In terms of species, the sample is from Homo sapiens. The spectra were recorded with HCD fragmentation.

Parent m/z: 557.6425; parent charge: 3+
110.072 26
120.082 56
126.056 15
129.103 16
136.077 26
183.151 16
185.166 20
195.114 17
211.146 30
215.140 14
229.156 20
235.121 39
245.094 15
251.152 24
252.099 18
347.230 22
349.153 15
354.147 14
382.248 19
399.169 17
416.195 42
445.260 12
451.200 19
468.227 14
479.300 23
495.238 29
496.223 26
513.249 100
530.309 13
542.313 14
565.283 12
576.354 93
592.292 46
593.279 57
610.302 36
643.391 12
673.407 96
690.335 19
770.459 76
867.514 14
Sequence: FNGPPPPPPPPPPHLL
How sure: confident
Molecular formula: C83H119N19O18
Precursor mass error: +4.6 ppm
Explained intensity: 75%
From protein: Survival motor neuron protein (SMN1, Q16637)
Neutral mass: 1669.906 Da
Fragment ions: 513.249 b5, 673.407 y6, 576.354 y5, 770.459 y7, 593.279 b6-NH3, 120.082 imm F, 592.292 b6-H2O, 416.195 b4, 235.121 internal PH, 610.302 b6, 495.238 b5-H2O, 110.072 imm H, 496.223 b5-NH3, 251.152 internal HL, 479.300 y4, 382.248 y3, 690.335 b7-NH3, 195.114 internal PP, 399.169 b4-NH3, 245.094 b2-NH3, 542.313 internal PPPHL, 867.514 y8, 445.260 internal PPHL